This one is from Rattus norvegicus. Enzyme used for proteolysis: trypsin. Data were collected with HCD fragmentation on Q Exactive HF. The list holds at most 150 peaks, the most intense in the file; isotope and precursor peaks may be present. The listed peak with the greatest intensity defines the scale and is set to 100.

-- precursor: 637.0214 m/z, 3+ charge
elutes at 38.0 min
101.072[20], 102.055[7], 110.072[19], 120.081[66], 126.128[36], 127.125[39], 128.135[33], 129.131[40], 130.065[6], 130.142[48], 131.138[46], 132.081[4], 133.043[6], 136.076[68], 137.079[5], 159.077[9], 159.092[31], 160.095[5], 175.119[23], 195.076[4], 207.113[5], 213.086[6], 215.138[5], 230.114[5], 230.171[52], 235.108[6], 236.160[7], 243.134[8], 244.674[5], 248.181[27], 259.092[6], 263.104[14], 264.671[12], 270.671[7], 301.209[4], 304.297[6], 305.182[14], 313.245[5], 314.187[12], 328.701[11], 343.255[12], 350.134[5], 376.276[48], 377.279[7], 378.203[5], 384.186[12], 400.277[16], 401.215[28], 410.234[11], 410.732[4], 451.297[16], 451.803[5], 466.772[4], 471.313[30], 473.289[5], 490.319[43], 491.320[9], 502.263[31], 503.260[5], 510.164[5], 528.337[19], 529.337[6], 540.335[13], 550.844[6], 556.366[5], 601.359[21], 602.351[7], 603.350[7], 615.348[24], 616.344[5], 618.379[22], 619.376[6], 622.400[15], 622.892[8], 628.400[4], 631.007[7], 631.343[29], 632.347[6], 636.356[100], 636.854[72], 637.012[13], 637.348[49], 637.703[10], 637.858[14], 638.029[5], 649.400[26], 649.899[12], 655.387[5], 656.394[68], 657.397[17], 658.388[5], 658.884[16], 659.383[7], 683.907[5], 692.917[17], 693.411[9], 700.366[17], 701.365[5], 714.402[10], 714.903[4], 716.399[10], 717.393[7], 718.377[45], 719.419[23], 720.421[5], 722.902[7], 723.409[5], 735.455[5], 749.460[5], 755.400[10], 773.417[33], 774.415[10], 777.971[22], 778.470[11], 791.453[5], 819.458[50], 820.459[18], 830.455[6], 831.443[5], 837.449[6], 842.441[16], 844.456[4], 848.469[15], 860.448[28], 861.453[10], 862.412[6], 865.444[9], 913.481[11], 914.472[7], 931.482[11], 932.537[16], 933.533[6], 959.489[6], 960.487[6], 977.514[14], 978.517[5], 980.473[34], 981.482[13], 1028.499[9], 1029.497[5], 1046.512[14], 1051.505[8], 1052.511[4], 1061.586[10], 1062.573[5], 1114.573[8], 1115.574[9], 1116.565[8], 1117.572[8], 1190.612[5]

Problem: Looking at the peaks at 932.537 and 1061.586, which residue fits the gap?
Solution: They sit 129.049 apart, and that matches glutamate (E) (residue mass 129.043).

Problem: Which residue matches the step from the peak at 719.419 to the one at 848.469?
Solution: Difference 129.050, in line with glutamate (E) (residue mass 129.043).

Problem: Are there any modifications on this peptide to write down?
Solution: Yes, report a TMT 6/10/11-plex tag on the N-terminus and a TMT 6/10/11-plex tag on K12.

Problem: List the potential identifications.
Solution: [TMT6plex]-AVQQYLEETQNK[TMT6plex]
Certainty: 0.99

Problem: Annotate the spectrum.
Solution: immonium Y at 136.076, b4+ at 656.394, whole tag at 230.171, b5+ at 819.458, y1+ at 376.276, reporter at 130.142, reporter at 131.138, y2+ at 490.319, reporter at 129.131, reporter at 127.125, reporter at 126.128, reporter at 128.135, parent-NH3+++ at 631.343, y4+ at 719.419, y3+ at 618.379, y3-NH3+ at 601.359, immonium Q at 101.072, b3+ at 528.337, b5+ iso1 at 820.459, b4+ iso1 at 657.397, b6+ at 932.537, b2+ at 400.277, y5+ at 848.469, y6+ at 977.514, y10++ at 755.400, b7+ at 1061.586, y2+ iso1 at 491.320, y1+ iso1 at 377.279, immonium E at 102.055, y5-H2O+ at 830.455, b3+ iso1 at 529.337, b6+ iso1 at 933.533, y6+ iso1 at 978.517, immonium Y iso1 at 137.079, y5-NH3+ at 831.443, y2-NH3+ at 473.289, y4+ iso1 at 720.421, b1+ at 301.209, a4+ at 628.400
Another precursor seems to contribute: [TMT6plex]-IQC[Carbamidomethyl]SFDASGTLTPER, charge 3, m/z 637.66; its peaks: y1+ at 175.119, y3+ at 401.215, b2+ at 471.313, y4+ at 502.263, y5+ at 615.348, y6+ at 716.399, b4+ at 718.377, y7+ at 773.417, y8+ at 860.448, b5+ at 865.444, y9+ at 931.482, b6+ at 980.473, y10+ at 1046.512, b7+ at 1051.505